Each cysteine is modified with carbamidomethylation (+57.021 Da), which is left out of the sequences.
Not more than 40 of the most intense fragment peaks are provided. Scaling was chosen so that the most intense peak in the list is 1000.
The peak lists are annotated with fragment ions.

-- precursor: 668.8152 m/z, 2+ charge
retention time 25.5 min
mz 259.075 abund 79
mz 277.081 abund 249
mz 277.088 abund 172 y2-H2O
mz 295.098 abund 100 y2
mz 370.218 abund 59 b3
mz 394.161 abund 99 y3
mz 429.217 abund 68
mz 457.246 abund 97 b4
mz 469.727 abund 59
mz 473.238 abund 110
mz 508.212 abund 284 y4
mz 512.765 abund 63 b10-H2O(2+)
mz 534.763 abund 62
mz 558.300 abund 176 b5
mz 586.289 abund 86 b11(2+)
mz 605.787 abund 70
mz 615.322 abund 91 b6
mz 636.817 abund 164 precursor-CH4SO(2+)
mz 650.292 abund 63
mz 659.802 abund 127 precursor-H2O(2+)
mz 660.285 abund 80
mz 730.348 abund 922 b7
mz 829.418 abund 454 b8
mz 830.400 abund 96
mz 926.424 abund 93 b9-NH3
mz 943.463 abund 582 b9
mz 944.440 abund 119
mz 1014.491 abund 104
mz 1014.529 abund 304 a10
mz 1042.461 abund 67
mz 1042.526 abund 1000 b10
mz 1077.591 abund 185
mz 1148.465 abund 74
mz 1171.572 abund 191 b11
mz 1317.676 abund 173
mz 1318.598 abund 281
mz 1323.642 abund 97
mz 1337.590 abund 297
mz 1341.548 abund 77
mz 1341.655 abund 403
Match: RNVSTGDVNVEM[Oxidation]
ID confidence: firm, 99%
Modified residues: oxidation on M12; Elemental formula: C52H89N17O22S; Calculated mass: 1335.6089 Da; Mass error: +5.2 ppm; Explained intensity: 64%; Bond coverage: 9 of 11; Protein: Keratin, type I cytoskeletal 10 (KRT10, P13645); Specificity: one end was not made by the enzyme; Residues the ladder does not order: R1-V3

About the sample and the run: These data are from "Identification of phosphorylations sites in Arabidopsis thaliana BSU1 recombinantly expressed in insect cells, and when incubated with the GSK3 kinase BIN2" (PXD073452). Biological source: Arabidopsis thaliana. Peptides were produced with chymotrypsin as the protease.